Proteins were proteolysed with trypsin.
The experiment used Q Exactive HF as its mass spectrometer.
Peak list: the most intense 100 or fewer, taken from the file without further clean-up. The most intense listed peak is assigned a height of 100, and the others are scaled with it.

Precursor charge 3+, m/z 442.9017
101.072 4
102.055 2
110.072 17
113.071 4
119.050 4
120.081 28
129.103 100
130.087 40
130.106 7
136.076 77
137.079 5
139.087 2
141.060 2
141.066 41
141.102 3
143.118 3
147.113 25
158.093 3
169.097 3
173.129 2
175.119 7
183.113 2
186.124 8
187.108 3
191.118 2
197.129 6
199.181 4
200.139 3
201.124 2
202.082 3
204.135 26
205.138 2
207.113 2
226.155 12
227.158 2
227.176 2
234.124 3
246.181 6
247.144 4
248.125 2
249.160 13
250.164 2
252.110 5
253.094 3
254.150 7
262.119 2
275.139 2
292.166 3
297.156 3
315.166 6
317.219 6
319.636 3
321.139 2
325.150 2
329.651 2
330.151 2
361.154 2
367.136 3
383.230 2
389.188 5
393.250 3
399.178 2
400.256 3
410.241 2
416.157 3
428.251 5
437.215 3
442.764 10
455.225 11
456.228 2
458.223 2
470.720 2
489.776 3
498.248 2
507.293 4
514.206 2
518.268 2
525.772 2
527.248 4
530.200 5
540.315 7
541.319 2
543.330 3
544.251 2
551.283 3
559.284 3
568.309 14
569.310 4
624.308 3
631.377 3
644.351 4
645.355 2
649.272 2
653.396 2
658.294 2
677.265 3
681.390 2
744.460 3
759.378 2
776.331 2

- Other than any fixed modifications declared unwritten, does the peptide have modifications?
  No.

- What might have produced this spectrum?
  LYKYDHNFVK (high, 99%)

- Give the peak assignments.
  147.113 [y1]; 246.181 [y2]; 393.250 [y3]; 197.129 [y3 2+]; 507.293 [y4]; 254.150 [y4 2+]; 644.351 [y5]; 759.378 [y6]; 525.772 [y8 2+]; 568.309 [b4]; 129.103 [y1-H2O]; 130.087 [y1-NH3]; 551.283 [b4-NH3]; 249.160 [a2]; 540.315 [a4]; 367.136 [int DHN]; 399.178 [int HNF]; 416.157 [int YDH]; 455.225 [int YKY]; 498.248 [int HNFV]; 514.206 [int DHNF]; 530.200 [int YDHN]; 544.251 [int KYDH]; 110.072 [immonium H]; 120.081 [immonium F]; 136.076 [immonium Y]; 130.106 [y1-H2O iso1]; 137.079 [immonium Y iso1]; 250.164 [a2 iso1]; 456.228 [int YKY iso1]; 541.319 [a4 iso1]; 569.310 [b4 iso1]; 645.355 [y5 iso1]